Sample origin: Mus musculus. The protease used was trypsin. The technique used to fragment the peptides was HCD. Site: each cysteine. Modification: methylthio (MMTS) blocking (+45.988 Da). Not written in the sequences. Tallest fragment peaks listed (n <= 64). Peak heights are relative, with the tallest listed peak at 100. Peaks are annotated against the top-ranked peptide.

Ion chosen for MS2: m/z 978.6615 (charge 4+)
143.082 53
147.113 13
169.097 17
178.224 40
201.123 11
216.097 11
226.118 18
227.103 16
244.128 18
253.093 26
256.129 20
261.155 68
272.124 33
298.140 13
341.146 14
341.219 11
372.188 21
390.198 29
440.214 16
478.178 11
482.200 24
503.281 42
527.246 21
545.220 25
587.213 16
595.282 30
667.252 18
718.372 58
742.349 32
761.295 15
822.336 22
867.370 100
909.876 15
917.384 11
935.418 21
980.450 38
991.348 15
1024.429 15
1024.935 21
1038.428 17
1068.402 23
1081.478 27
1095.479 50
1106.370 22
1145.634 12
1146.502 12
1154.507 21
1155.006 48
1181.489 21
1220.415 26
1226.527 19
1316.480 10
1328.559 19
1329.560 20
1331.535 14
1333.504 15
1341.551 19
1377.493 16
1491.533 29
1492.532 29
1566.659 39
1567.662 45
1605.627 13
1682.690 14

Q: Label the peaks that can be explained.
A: y1 = 147.113; y2 = 261.155; y3 = 390.198; y4 = 503.281; y6 = 718.372; y7 = 867.370; y8 = 980.450; y9 = 1095.479; y10 = 1226.527; y11 = 1341.551; y13 = 1566.659; y15^2 = 909.876; y17^2 = 1024.429; y19^2 = 1154.507; b2 = 143.082; b3 = 272.124; b5 = 440.214; b6 = 527.246; b10 = 917.384; b14 = 1377.493; b15 = 1491.533; y3-H2O = 372.188; a3 = 244.128; internal PA = 169.097; internal SQ = 216.097; internal PQ = 226.118; internal EP = 227.103; internal HD = 253.093; internal PAS = 256.129; internal AEP = 298.140; internal DPQ = 341.146; internal LCSQ = 478.178; internal TQHD = 482.200; internal PASSSD = 545.220; internal PQDMD = 587.213; y17^2 13C = 1024.935; y19^2 13C = 1155.006; b15 13C = 1492.532; y13 13C = 1567.662

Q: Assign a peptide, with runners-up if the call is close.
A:
1. AAEPASSSDTDDDDNLFLTQHDPQDMDLCSQLENK	99%